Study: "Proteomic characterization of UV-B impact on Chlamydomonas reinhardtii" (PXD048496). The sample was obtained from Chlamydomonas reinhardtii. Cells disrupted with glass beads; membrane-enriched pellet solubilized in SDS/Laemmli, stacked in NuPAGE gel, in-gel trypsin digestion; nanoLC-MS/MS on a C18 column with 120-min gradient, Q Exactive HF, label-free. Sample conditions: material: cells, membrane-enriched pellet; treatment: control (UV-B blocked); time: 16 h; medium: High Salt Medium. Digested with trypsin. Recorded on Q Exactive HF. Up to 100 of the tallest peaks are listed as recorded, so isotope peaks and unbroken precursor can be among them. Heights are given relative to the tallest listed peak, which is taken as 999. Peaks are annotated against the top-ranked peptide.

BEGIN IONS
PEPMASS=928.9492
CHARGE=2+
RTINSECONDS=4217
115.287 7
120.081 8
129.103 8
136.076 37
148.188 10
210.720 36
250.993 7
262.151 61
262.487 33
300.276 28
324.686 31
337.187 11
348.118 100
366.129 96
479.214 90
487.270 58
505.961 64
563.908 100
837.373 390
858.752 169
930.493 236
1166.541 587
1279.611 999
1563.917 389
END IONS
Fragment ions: 262.151 y2 +SR, 837.373 y7, 1166.541 y10 +DTL, 1279.611 y11 +L, 366.129 b3 +DSY, 479.214 b4 +L, 348.118 b3-H2O, 136.076 immonium Y
Interpretation: DSYLVLDTLPAEYDSR
Assignment confidence: probable, 90%
Mods: none
Formula: C82H125N19O30
Error: -0.1 ppm
Cleavages seen: 6 of 15
Observed mass: 1855.884 Da
Order not shown by the fragments: D1-Y3, D7-L9, P10-D14, S15-R16